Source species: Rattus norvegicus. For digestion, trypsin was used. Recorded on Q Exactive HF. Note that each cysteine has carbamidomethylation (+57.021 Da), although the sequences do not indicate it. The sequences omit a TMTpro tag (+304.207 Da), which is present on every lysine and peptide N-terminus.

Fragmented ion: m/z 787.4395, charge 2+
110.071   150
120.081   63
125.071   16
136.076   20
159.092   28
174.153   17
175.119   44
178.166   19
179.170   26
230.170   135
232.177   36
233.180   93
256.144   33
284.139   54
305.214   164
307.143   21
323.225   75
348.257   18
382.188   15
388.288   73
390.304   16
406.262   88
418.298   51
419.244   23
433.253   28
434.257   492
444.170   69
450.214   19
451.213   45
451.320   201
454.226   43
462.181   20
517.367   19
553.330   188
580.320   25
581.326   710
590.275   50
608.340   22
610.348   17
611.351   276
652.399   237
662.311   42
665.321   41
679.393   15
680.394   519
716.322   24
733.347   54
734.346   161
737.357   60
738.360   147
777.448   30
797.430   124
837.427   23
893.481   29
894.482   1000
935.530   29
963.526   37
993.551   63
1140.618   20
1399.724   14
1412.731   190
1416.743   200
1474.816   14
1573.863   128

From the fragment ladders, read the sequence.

The precursor at m/z 787.4395 with charge 2+ has a neutral mass of 1572.864 Da.

y-ion ladder, read starting at the C-terminus, from H2O plus a proton (19.018):
y1 451.320: +432.302 = K(+304.21)
y2 611.351: +160.031 = C(+57.02)
y3 797.430: +186.079 = W
y4 894.482: +97.052 = P
y5 993.551: +99.069 = V
y6 1140.618: +147.067 = F
Beyond the last y ion, up to the whole peptide (MH+): 433.25 = E with the terminal +304.21

b ladder, read from the N-terminal end, beginning with a proton (1.007):
b1 434.257: +433.250 = E with the terminal +304.21
b2 581.326: +147.069 = F
b3 680.394: +99.068 = V
b4 777.448: +97.054 = P
b5 963.526: +186.078 = W
What remains between the final b ion and the whole peptide (MH+, less water)? 592.34 = a gap consistent with C(+57.02) + K(+304.21)

Peptide match EFVPWCK; calc. mass 1572.862 Da.

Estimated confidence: 99%
Explained peaks: y1 = 451.320 | y2 = 611.351 | y3 = 797.430 | y4 = 894.482 | y5 = 993.551 | y6 = 1140.618 | b1 = 434.257 | b2 = 581.326 | b3 = 680.394 | b4 = 777.448 | b5 = 963.526 | a1 = 406.262 | a2 = 553.330 | a3 = 652.399 | a5 = 935.530 | precursor = 1573.863 | internal PW-CO = 256.144 | internal PW = 284.139 | internal PWC = 444.170 | imm(F) = 120.081 | imm(W) = 159.092 | cleaved tag = 305.214